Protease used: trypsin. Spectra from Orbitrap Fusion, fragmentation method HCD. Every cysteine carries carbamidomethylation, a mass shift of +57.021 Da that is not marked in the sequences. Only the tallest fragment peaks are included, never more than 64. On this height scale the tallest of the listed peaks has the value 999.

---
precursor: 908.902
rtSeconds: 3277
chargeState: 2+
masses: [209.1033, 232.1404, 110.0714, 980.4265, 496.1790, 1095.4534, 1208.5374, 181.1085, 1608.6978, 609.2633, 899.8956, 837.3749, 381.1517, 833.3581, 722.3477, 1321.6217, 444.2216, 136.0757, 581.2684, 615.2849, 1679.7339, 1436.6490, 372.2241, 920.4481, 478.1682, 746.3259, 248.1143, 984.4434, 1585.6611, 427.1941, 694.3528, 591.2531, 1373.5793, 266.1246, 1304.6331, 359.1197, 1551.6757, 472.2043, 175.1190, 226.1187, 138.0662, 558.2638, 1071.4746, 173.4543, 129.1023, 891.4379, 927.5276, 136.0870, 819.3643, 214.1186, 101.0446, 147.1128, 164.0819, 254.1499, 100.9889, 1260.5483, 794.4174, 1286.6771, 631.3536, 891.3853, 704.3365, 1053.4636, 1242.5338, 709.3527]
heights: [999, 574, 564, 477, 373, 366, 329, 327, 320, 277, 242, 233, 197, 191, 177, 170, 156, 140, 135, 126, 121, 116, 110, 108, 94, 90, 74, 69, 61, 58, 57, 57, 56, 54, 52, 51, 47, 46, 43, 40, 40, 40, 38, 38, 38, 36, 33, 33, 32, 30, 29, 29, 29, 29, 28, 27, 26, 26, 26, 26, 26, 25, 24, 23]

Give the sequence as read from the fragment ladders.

Precursor (2+) at m/z 908.902: neutral mass 1815.789 Da.

y ladder (C-terminus first), start = water + proton (19.018):
y1 175.1190: +156.1012 = R
y2 232.1404: +57.0214 = G
y4 444.2216: +212.0812 = a gap consistent with D + P
y5 558.2638: +114.0422 = N
y6 615.2849: +57.0211 = G
y7 746.3259: +131.0410 = M
y8 833.3581: +87.0322 = S
y9 980.4265: +147.0684 = F
y10 1095.4534: +115.0269 = D
y11 1208.5374: +113.0840 = L/I
y12 1321.6217: +113.0843 = L/I
y13 1436.6490: +115.0273 = D
y14 1551.6757: +115.0267 = D
y15 1608.6978: +57.0221 = G
y16 1679.7339: +71.0361 = A
Gap between the last y ion and the whole peptide (MH+): 137.06 = H

With a proton (1.007) as the starting point, the b ladder from the N-terminus reads:
b2 209.1033: +208.0960 = a gap consistent with A + H
b3 266.1246: +57.0213 = G
b4 381.1517: +115.0271 = D
b5 496.1790: +115.0273 = D
b6 609.2633: +113.0843 = L/I
b7 722.3477: +113.0844 = L/I
b8 837.3749: +115.0272 = D
b9 984.4434: +147.0685 = F
b10 1071.4746: +87.0312 = S
b? 1373.5793: +302.1047 = a stretch of undetermined residues
b? 1585.6611: +212.0818 = a gap consistent with D + P
What is left from the last b ion to MH+ less water: 213.13 = a gap consistent with G + R, or N + V

Combined: HAGDDLLDFSMGN(212.0818 Da)GR. These steps give only the mass of each gap. Mass does not tell L from I, so L stands for either.

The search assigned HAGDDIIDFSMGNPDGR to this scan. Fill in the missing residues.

212.0818 Da is PD, whose residues add up to 212.080.
The peptide's calculated mass is 1815.785 Da.

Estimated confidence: 99%
Peak labels: Imm-H at 110.0714, y1 at 175.1190, a2 at 181.1085, b2 at 209.1033, y2 at 232.1404, b3-18 at 248.1143, b3 at 266.1246, int AGDD at 359.1197, b4 at 381.1517, y4-17 at 427.1941, y4 at 444.2216, b5-18 at 478.1682, b5 at 496.1790, y5 at 558.2638, a6 at 581.2684, b6-18 at 591.2531, b6 at 609.2633, y6 at 615.2849, a7 at 694.3528, b7-18 at 704.3365, b7 at 722.3477, y7 at 746.3259, b8-18 at 819.3643, y8 at 833.3581, b8 at 837.3749, parent-18(2+) at 899.8956, y9 at 980.4265, b9 at 984.4434, b10-18 at 1053.4636, b10 at 1071.4746, y10 at 1095.4534, y11 at 1208.5374, y12 at 1321.6217, b13 at 1373.5793, y13 at 1436.6490, y14 at 1551.6757, b15 at 1585.6611, y15 at 1608.6978, y16 at 1679.7339